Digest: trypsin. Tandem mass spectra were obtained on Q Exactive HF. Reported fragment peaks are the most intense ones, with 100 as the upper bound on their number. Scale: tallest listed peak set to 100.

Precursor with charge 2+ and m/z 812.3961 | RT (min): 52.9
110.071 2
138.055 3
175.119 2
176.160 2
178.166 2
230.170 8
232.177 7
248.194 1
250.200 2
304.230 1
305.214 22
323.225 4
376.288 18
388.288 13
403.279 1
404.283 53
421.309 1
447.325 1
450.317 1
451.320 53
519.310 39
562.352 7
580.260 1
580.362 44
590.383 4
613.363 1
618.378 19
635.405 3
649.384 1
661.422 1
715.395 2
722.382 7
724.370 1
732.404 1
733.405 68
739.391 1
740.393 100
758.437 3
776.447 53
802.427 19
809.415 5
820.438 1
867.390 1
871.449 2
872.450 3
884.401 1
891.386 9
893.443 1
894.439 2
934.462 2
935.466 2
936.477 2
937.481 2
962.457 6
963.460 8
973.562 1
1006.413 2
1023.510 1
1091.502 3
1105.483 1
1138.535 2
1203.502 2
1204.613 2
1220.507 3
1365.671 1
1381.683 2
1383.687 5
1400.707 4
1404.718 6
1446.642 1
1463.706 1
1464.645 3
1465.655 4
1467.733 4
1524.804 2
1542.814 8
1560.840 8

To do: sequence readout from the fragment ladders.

A neutral mass of 1622.778 Da follows from the precursor at m/z 812.3961 with charge 2+.

Series: y; read from: C-terminus; start: water plus a proton (19.018):
y1 451.320: +432.302 = K(+304.21)
y2 580.362: +129.042 = E
y3 740.393: +160.031 = C(+57.02)
y4 891.386: +150.993 = C(+47.98)
y5 1006.413: +115.027 = D
y6 1105.483: +99.070 = V
y7 1220.507: +115.024 = D
Step from the last y ion to MH+: 403.28 = V with the terminal +304.21

The b ions, taken from the N-terminus, build up from a proton (1.007):
b1 404.283: +403.276 = V with the terminal +304.21
b2 519.310: +115.027 = D
b3 618.378: +99.068 = V
b4 733.405: +115.027 = D
b5 884.401: +150.996 = C(+47.98)
Step from the last b ion to MH+ less water: 721.37 = an unresolved gap

The matching sequence is [TMTpro]-VDVDC[Trioxidation]C[Carbamidomethyl]EK[TMTpro], which has a calculated mass of 1622.778 Da.

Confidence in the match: strong
Peak identities:
ion	m/z
cleaved tag	305.21
a1	376.29
b1	404.28
y1	451.32
b2	519.31
y2-H2O	562.35
y2	580.36
a3	590.38
b3	618.38
b4-H2O	715.40
y3-H2O	722.38
b4	733.41
y3	740.39
b5	884.40
y4	891.39
y5	1006.41
y6	1105.48
y7	1220.51